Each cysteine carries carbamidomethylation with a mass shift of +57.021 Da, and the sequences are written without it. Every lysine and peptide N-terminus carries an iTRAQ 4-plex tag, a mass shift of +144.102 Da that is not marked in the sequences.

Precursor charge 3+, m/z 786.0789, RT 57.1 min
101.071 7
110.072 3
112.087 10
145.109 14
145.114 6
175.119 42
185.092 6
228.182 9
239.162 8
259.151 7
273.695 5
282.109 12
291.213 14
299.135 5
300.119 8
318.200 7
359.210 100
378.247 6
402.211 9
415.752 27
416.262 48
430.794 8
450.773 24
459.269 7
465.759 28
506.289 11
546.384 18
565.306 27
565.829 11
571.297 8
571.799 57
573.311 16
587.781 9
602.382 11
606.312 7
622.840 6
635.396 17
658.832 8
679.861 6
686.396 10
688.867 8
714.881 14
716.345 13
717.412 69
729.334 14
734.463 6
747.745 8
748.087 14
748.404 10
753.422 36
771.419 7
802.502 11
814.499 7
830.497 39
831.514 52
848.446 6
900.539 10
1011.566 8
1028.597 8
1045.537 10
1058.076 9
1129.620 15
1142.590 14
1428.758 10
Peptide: NAKDIPSDTQS[Phospho]PVSTKR
Confidence: confident, 99%
Chemical formula: C88[13C]9H167N27[15N]3O35P
Calculated monoisotopic mass: 2355.2161 Da
Matched intensity: 64%
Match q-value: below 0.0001
Source protein: Myb-binding protein 1A (Mybbp1a, Q7TPV4)
Position in protein: 1154-1170
Precursor neutral mass: 2355.215 Da
Residues whose order the peaks leave open: A2-K3, P6-D8, T9-Q10, S14-K16
Ions assigned:
101.071 7 imm. Q
110.072 3 ?
112.087 10 imm. R-NH3
145.109 14 intact tag
145.114 6 ?
175.119 42 y(1)
185.092 6 internal-PS
228.182 9 ?
239.162 8 ?
259.151 7 b(1)
273.695 5 ?
282.109 12 internal-PSD-H2O
291.213 14 ?
299.135 5 ?
300.119 8 internal-PSD
318.200 7 y(4)^2
359.210 100 b(4)^2
378.247 6 ?
402.211 9 ?
415.752 27 b(5)^2
416.262 48 y(6)^2
430.794 8 ?
450.773 24 y(7)-H3PO4^2
459.269 7 internal-AKD
465.759 28 ?
506.289 11 ?
546.384 18 ?
565.306 27 b(8)^2
565.829 11 ?
571.297 8 ?
571.799 57 ?
573.311 16 ?
587.781 9 ?
602.382 11 b(3)
606.312 7 ?
622.840 6 y(10)-H3PO4^2
635.396 17 y(4)
658.832 8 ?
679.861 6 b(10)^2
686.396 10 ?
688.867 8 ?
714.881 14 y(12)-H3PO4^2
716.345 13 ?
717.412 69 b(4)
729.334 14 ?
734.463 6 y(5)
747.745 8 ?
748.087 14 ?
748.404 10 ?
753.422 36 precursor-H3PO4^3
771.419 7 y(13)-H3PO4^2
802.502 11 a(5)
814.499 7 y(6)-NH3
830.497 39 b(5)
831.514 52 y(6)
848.446 6 ?
900.539 10 y(7)-H3PO4
1011.566 8 ?
1028.597 8 y(8)-H3PO4
1045.537 10 ?
1058.076 9 ?
1129.620 15 b(8)
1142.590 14 ?
1428.758 10 y(12)-H3PO4

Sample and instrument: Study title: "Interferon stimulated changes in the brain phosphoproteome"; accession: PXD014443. This sample is of Mus musculus origin. Urea/thiourea lysis, reduction/alkylation, trypsin digestion, 4-plex iTRAQ labelling, phosphopeptide enrichment into single, multi and non-phosphorylated pools, offline HILIC fractionation (10 fractions), DDA on Q Exactive Plus. Recorded for this sample: material: primary astrocytes; extract: singly phosphorylated peptides; fraction: 2. enzyme=trypsin.